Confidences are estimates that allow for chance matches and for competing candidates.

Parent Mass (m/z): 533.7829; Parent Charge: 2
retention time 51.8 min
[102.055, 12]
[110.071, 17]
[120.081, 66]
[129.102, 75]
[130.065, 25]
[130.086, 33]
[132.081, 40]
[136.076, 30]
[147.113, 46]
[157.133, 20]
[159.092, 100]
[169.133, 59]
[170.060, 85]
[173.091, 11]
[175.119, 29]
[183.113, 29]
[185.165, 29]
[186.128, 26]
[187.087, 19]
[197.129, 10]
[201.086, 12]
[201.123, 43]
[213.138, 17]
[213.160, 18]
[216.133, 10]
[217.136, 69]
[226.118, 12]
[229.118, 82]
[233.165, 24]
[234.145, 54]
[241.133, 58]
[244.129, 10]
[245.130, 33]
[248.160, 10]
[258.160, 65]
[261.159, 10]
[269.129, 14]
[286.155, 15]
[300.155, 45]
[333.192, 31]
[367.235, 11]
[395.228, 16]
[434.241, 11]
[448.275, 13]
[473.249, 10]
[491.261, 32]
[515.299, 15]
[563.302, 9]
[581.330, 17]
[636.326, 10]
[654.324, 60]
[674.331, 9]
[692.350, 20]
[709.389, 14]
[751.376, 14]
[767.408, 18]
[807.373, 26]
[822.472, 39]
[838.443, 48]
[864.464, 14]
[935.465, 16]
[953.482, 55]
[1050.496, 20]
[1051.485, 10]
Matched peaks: 129.102 [y1-H2O], 130.086 [y1-NH3], 136.076 [imm. Y], 147.113 [y1], 159.092 [imm. W], 201.123 [a2], 229.118 [b2], 300.155 [b3], 333.192 [y2], 395.228 [b4-H2O], 434.241 [y3], 473.249 [y4-H2O], 491.261 [y4], 654.324 [y5], 767.408 [y6], 838.443 [y7], 935.465 [y8-H2O]
Possible peptides:
1. LDALYGTWK, probability 99%
Modified residues: none | Formula: C51H75N11O14 | Calculated mass: 1065.5495 Da | Precursor mass error: +1.6 ppm

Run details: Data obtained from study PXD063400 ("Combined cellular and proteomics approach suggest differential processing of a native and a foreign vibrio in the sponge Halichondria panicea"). Conditions of this sample: organism: Halichondria panicea; material: dissociated sponge cells. The digest was prepared with trypsin. Which instrument and fragmentation? Q Exactive Plus and HCD.